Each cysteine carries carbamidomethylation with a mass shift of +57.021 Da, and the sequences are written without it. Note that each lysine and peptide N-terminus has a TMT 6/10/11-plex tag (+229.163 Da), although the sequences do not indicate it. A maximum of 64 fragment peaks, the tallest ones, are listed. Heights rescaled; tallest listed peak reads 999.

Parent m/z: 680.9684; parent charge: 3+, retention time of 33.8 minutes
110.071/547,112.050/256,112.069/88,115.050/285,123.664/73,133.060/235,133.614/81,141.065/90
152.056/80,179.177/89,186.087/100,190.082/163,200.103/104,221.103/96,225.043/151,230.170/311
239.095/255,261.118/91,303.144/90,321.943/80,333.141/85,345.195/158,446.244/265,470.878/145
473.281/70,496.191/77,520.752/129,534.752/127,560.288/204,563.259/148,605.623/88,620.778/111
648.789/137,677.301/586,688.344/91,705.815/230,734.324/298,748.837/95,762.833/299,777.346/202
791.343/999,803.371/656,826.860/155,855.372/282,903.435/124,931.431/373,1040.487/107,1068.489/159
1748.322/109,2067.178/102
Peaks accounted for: 110.071 [immonium H] | 115.050 [y2-H2O] | 133.060 [y2] | 186.087 [NA internal] | 190.082 [y3] | 200.103 [AGA internal] | 230.170 [whole tag] | 261.118 [y4] | 446.244 [b2] | 534.752 [b8(2+)] | 560.288 [b3] | 563.259 [b9(2+)] | 648.789 [b12(2+)] | 677.301 [b13(2+)] | 688.344 [b5] | 705.815 [b14(2+)] | 734.324 [b15(2+)] | 762.833 [b16(2+)] | 791.343 [b17(2+)] | 803.371 [b6] | 826.860 [b18(2+)] | 855.372 [b19(2+)] | 903.435 [a7] | 931.431 [b7] | 1040.487 [a8] | 1068.489 [b8]
Assignment: TDNAGDQHGGGGGGGGGAGAAGGG, probability 0.99
Mods: only the fixed ones | Monoisotopic mass: 2039.8844 Da | Explained intensity: 72% | Cleavages seen: 18 of 23 | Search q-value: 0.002 | Protein: Heterogeneous nuclear ribonucleoprotein L (HNRNPL, P14866) | Location: 63-86 | Cleavage: one end was not made by the enzyme | Order taken from the database: T1-D2, A4-G5

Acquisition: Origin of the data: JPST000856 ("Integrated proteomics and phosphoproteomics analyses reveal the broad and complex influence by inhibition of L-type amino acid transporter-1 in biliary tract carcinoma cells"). The sample analysed here came from Homo sapiens. Recorded for this sample: strain: HuCCT1; material: biliary tract cancer cells; extract: whole proteome. Protease for the digest: trypsin. Data were collected on Q Exactive.